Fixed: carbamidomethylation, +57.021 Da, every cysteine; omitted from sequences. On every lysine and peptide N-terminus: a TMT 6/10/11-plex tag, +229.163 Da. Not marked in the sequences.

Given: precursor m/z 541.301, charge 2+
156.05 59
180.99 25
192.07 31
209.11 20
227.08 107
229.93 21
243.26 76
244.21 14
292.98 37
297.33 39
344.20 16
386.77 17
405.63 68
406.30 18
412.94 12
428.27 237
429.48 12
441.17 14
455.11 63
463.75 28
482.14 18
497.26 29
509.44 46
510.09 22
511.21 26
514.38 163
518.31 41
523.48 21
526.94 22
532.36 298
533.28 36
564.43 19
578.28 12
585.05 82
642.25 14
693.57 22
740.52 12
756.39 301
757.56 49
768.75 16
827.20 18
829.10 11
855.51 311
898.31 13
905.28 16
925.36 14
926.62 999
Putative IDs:
1. GGAVAGNVAH (confident, 99%)
PTMs: only the fixed ones; Share of listed intensity explained: 65%; Precursor neutral mass: 1080.587 Da; Termini: one end was not made by the enzyme
Peaks accounted for: {"156.05": "y1", "227.08": "y2", "497.26": "y5", "514.38": "b4", "532.36": "parent-H2O++", "756.39": "b7", "757.56": "b7 13C", "855.51": "b8", "926.62": "b9"}

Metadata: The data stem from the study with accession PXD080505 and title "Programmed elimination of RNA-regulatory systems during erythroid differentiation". The study's record names Homo sapiens and Mus musculus. Enzymatic digestion was performed using trypsin. Spectra were acquired by CID fragmentation. Fragments were measured at unit resolution, so match them within 0.5 m/z.